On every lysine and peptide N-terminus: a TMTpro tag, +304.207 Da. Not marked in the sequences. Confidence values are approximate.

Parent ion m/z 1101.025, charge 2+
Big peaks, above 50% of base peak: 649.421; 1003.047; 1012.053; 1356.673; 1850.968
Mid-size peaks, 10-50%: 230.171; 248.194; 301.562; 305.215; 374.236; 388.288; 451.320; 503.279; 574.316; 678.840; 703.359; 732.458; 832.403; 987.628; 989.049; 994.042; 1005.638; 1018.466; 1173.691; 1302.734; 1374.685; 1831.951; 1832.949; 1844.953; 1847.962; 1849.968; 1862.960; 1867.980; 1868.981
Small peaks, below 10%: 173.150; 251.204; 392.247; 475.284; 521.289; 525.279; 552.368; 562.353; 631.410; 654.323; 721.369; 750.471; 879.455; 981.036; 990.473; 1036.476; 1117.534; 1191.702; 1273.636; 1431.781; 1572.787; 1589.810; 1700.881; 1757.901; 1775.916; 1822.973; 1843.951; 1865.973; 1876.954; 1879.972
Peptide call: S(+79.97)EAEEGEVRT(+79.97)PTK
Estimated confidence: 99%
Not ruled out: none close
Modified residues: phosphorylation on S1 and phosphorylation on T10 | Molecular formula: C74[13C]14H149N19[15N]4O37P2 | Share of listed intensity explained: 31% | Bonds covered: 3 of 12 | Observed mass: 2200.035 Da | Residues whose order the peaks leave open: S1-T10
Annotated peaks:
649.42,y3
451.32,y1
305.22,tag ion
503.28,b2-H3PO4
1018.47,b7-H3PO4
987.63,y6-H3PO4
832.40,b5-H3PO4
703.36,b4-H3PO4
1173.69,y8-H3PO4
574.32,b3-H3PO4
732.46,y4-H3PO4
1302.73,y9-H3PO4
1273.64,b9-H3PO4
1117.53,b8-H3PO4
552.37,y2
631.41,y3-H2O
1431.78,y10-H3PO4

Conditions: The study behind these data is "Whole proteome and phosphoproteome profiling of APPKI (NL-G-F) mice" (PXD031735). The sample analysed here came from Mus musculus. Recorded for this sample: material: brain. The protein sample was treated with trypsin for digestion. The instrument in this experiment was Q Exactive HF; ions were fragmented by HCD.